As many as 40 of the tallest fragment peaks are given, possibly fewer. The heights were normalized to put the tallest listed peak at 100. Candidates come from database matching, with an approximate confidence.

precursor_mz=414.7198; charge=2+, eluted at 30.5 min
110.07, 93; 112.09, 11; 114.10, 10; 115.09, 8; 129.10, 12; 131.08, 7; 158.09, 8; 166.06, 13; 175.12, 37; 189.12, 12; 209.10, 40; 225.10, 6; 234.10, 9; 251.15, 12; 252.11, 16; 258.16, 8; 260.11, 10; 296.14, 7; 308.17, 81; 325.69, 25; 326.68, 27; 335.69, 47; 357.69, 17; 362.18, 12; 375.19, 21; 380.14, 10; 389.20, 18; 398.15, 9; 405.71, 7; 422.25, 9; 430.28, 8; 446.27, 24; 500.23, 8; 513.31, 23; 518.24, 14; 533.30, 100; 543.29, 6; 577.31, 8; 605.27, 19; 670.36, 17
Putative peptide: GTHSTLGR, 0.95
PTMs: none
Theoretical neutral mass: 827.4250 Da
Error: +0.1 ppm
Share of listed intensity explained: 47%
Bond coverage: 4 of 7
Taxon: Dehalobacter restrictus
Measured neutral mass: 827.425 Da
Termini: one end was not made by the enzyme
Stretches of unproven order: G1-T2, T5-G7
Peaks accounted for:
110.07, 93 = imm. H; 112.09, 11 = imm. R-NH3; 114.10, 10 = none; 115.09, 8 = none; 129.10, 12 = none; 131.08, 7 = a2; 158.09, 8 = y1-NH3; 166.06, 13 = none; 175.12, 37 = y1; 189.12, 12 = none; 209.10, 40 = none; 225.10, 6 = internal HS; 234.10, 9 = none; 251.15, 12 = none; 252.11, 16 = none; 258.16, 8 = none; 260.11, 10 = none; 296.14, 7 = b3; 308.17, 81 = none; 325.69, 25 = none; 326.68, 27 = y6-H2O(2+); 335.69, 47 = y6(2+); 357.69, 17 = none; 362.18, 12 = none; 375.19, 21 = none; 380.14, 10 = none; 389.20, 18 = none; 398.15, 9 = none; 405.71, 7 = precursor-H2O(2+); 422.25, 9 = none; 430.28, 8 = none; 446.27, 24 = y4; 500.23, 8 = none; 513.31, 23 = none; 518.24, 14 = none; 533.30, 100 = y5; 543.29, 6 = none; 577.31, 8 = none; 605.27, 19 = none; 670.36, 17 = y6

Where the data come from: Material from Dehalobacter restrictus was analysed. Proteins were proteolysed with trypsin. How were the spectra acquired? On Orbitrap Exploris 480, using HCD.